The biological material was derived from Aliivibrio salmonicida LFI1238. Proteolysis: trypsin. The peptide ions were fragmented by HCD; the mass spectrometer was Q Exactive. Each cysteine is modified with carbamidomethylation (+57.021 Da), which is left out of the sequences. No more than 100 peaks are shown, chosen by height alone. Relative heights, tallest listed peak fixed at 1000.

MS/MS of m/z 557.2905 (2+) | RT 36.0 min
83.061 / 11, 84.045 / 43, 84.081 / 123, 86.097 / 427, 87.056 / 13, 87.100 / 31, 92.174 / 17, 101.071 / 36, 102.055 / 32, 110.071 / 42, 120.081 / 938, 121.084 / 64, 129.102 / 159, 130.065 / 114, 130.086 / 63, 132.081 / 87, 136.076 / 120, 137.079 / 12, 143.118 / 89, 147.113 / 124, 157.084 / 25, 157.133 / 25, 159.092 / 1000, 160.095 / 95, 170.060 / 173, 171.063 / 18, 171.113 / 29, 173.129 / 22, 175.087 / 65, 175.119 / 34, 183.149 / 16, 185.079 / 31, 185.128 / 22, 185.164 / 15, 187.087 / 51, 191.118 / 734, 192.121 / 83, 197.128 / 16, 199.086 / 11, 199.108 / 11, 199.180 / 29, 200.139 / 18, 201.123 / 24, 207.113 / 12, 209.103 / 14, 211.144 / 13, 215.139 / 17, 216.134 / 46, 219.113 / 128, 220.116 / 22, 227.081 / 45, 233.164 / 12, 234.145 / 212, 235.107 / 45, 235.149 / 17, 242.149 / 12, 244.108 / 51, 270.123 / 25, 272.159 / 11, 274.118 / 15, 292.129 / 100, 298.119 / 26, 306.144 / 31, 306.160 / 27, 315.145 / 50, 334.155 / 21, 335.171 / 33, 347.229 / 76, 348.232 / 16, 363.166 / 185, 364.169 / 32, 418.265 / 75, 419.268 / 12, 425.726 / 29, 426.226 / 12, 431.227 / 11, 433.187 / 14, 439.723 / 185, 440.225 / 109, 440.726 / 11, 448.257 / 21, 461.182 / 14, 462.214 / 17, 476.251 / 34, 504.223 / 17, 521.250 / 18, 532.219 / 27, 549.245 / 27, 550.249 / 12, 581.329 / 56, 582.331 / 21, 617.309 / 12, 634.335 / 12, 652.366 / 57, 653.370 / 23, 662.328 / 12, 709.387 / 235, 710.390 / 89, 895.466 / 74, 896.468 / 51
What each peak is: 147.113: y1 +K; 234.145: y2 +S; 347.229: y3 +I; 418.265: y4 +A; 581.329: y5 +Y; 652.366: y6 +A; 709.387: y7 +G; 895.466: y8 +W; 219.113: b2 +AF; 462.214: b4 +WG; 129.102: y1-H2O; 130.086: y1-NH3; 216.134: y2-H2O; 439.723: y8-NH3^2+; 191.118: a2; 157.133: internal AI-CO; 173.129: internal IS-CO; 185.128: internal AI; 201.123: internal IS; 207.113: internal AY-CO; 235.107: internal AY; 244.108: internal WG; 272.159: internal AIS; 292.129: internal GAY; 306.144: internal AYA; 306.160: internal FW-CO; 315.145: internal WGA; 334.155: internal FW; 363.166: internal GAYA; 84.081: imm(K-NH3); 86.097: imm(L/I); 120.081: imm(F); 136.076: imm(Y); 159.092: imm(W); 87.100: imm(L/I) 13C; 121.084: imm(F) 13C; 137.079: imm(Y) 13C; 160.095: imm(W) 13C; 192.121: a2 13C; 220.116: b2 13C; 235.149: y2 13C; 348.232: y3 13C; 364.169: internal GAYA 13C; 419.268: y4 13C; 440.225: y8-NH3^2+ 13C; 440.726: y8-NH3^2+ 13C2; 582.331: y5 13C; 653.370: y6 13C; 710.390: y7 13C; 896.468: y8 13C
Likeliest peptide: AFWGAYAISK
Confidence: 99%
Alternatives: none
Elemental formula: C55H76N12O13 | Monoisotopic mass: 1112.5655 Da | Precursor mass error: +0.9 ppm | Share of listed intensity explained: 80% | Cleavages seen: 8 of 9 | Protein: NAD-or NADP-dependent oxidoreductase (VSAL_I1160, B6EJI2) | Taxon: Aliivibrio salmonicida | Neutral mass: 1112.566 Da | Residues the ladder does not order: A1-F2